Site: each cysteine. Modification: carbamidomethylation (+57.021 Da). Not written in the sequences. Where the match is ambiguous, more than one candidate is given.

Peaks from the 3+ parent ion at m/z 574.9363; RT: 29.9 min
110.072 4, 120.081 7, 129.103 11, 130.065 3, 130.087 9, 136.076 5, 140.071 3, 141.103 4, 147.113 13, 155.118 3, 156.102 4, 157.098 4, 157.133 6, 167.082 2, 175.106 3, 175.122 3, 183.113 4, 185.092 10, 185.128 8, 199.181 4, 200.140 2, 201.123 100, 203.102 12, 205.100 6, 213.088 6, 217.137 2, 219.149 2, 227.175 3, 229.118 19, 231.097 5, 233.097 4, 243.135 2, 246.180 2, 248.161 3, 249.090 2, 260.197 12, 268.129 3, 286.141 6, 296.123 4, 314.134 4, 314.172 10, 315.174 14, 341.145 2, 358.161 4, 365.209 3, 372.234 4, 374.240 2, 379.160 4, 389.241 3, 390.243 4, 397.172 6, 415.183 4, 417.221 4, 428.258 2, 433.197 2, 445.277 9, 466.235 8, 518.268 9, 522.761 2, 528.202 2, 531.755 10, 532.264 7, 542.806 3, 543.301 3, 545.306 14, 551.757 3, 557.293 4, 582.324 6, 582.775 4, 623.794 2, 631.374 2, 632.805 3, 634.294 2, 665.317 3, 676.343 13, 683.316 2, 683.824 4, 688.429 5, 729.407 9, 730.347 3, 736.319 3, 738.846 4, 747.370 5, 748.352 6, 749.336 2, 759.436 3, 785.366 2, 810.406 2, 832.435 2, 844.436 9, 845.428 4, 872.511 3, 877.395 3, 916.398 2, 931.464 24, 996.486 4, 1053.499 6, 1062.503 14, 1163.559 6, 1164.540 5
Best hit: DIETTTMSN(deam)FHAQVK (confidence 99%)
Chemical formula: C73H115N19O27S
Calculated monoisotopic mass: 1721.7931 Da
Precursor mass error: -3.5 ppm
Intensity explained: 52%
Protein match: Lysine-specific demethylase RSBN1L (RSBN1L, Q6PCB5)
Organism: Homo sapiens
Stretches of unproven order: D1-I2, F10-H11
Assigned peaks:
a2: 201.123
y8: 931.464
b2: 229.118
y9: 1062.503
y1: 147.113
int TT: 203.102
y1-H2O: 129.103
int TT-H2O: 185.092
y9++: 531.755
y7: 844.436
y4: 445.277
y6: 729.407
y1-NH3: 130.087
y8++: 466.235
immonium F: 120.081
y10: 1163.559
int TM-CO: 205.100
int ET-H2O: 213.088
int ET: 231.097
b3: 358.161
y13-H2O++: 738.846
int TM: 233.097
immonium H: 110.072
y11++: 632.805
int TT-CO: 175.106
y6++: 365.209
y3: 374.240
y11-H2O++: 623.794
int IE: 243.135
y2: 246.180

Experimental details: Species: Homo sapiens. Sample conditions: material: cell lysate affinity pull-down. Peptides were produced with trypsin as the protease. Fragmentation by HCD; spectra measured on Q Exactive Plus.